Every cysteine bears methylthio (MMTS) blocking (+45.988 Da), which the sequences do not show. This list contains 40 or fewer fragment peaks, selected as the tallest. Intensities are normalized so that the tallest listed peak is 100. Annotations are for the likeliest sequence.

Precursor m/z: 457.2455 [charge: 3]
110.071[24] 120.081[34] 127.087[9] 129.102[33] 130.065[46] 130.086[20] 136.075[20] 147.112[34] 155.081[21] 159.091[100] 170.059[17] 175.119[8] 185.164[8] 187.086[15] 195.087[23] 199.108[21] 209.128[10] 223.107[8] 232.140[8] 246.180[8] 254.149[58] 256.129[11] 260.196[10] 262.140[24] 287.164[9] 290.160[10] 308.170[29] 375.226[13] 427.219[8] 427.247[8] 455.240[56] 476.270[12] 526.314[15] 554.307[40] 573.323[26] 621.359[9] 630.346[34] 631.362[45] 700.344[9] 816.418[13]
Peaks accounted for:
immonium W: 159.091
b4+: 455.240
b5+: 554.307
y1+: 147.112
immonium F: 120.081
y6+: 630.346
y1-H2O+: 129.102
b3+: 308.170
y5+: 573.323
immonium H: 110.071
y2+: 262.140
b2+: 195.087
int(PT): 199.108
int(GP): 155.081
y1-NH3+: 130.086
a5+: 526.314
y3+: 375.226
y7+: 816.418
y4+: 476.270
int(GPT): 256.129
b3-H2O+: 290.160
y5++: 287.164
int(GP-CO): 127.087
a4+: 427.247
int(PTID): 427.219
Ranking:
#1 HGIFVWGPTIDK (high)
Elemental formula: C66H96N16O16 | Precursor error: -3.2 ppm | Explained intensity: 69% | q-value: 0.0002 | Taxon: Saccharomyces cerevisiae

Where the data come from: Source species: Saccharomyces cerevisiae. Experimental condition: material: whole cell lysate, affinity pulldown eluate; medium: YPD; time: mid-exponential phase. Proteolysis: trypsin. Instrument of acquisition: Q Exactive.